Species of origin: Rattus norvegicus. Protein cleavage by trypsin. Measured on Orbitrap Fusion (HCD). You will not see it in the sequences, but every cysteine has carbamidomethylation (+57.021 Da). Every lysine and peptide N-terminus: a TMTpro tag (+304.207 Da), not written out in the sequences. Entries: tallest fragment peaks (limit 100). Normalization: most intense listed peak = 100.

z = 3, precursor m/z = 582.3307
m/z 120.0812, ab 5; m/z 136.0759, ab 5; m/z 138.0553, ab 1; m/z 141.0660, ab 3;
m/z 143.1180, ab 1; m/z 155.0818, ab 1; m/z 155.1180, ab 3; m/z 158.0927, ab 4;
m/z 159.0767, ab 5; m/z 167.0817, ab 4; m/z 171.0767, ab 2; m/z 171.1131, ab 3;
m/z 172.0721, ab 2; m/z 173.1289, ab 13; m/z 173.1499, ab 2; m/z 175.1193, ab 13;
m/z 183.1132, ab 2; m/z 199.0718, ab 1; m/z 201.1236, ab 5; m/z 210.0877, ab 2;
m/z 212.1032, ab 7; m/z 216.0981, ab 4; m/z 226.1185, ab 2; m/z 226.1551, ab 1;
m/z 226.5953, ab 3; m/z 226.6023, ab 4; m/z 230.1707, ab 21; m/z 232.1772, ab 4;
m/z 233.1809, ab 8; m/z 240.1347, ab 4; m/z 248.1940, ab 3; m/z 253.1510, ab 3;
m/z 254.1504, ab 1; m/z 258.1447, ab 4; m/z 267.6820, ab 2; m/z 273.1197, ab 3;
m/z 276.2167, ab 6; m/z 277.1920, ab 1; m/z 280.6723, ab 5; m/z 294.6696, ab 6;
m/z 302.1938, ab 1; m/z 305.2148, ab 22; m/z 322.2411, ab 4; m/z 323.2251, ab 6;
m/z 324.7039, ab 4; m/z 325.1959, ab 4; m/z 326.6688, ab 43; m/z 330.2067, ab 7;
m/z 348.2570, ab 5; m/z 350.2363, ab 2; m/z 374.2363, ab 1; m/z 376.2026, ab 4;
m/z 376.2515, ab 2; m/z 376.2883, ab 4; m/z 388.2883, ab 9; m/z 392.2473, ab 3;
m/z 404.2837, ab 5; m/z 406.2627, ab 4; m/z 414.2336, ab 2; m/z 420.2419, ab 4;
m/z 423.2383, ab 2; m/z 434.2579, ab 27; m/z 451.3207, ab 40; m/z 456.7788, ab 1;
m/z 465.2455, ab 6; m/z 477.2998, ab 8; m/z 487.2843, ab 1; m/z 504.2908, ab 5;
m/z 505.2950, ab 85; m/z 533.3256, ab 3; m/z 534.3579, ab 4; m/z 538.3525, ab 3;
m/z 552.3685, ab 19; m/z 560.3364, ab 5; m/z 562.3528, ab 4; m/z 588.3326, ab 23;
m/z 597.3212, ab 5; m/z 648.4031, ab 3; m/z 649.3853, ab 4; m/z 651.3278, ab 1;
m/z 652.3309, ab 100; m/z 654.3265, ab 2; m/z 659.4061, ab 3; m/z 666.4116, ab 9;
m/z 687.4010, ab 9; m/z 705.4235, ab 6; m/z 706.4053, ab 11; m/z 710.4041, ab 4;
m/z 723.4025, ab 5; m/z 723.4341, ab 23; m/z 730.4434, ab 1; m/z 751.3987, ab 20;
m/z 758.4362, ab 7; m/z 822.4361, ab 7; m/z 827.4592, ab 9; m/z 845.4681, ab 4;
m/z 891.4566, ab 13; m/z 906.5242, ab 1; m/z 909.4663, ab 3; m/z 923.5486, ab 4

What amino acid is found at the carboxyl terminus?
That is lysine (K).

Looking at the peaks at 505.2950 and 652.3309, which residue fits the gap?
The residue matching the gap of 147.0359 is methionine (M) with oxidation, residue mass 147.0354.

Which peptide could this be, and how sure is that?
EAM[+15.9949]VASLGNTK (0.99)

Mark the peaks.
{"int(AS-18)": 141.0660, "int(VA-28)": 143.1180, "int(AS)": 159.0767, "int(VA)": 171.1131, "int(GN)": 172.0721, "int(SL-28)": 173.1289, "int(SL-18)": 183.1132, "int(SL)": 201.1236, "int(NT)": 216.0981, "int(VAS-18)": 240.1347, "int(VAS)": 258.1447, "y2-18^2": 267.6820, "int(GNT)": 273.1197, "tag ion": 305.2148, "y3-18^2": 324.7039, "y3-17^2": 325.1959, "a1": 406.2627, "y9^3": 414.2336, "b1": 434.2579, "y1": 451.3207, "a2": 477.2998, "b2-18": 487.2843, "b2": 505.2950, "y2-18": 534.3579, "y2": 552.3685, "b3-64": 588.3326, "y3-18": 648.4031, "y3-17": 649.3853, "b3": 652.3309, "y3": 666.4116, "b4-64": 687.4010, "y4-18": 705.4235, "y4-17": 706.4053, "a4": 723.4025, "y4": 723.4341, "b4": 751.3987, "b5-64": 758.4362, "b5": 822.4361, "b6-64": 845.4681, "b6-18": 891.4566, "y6-17": 906.5242, "b6": 909.4663, "y6": 923.5486}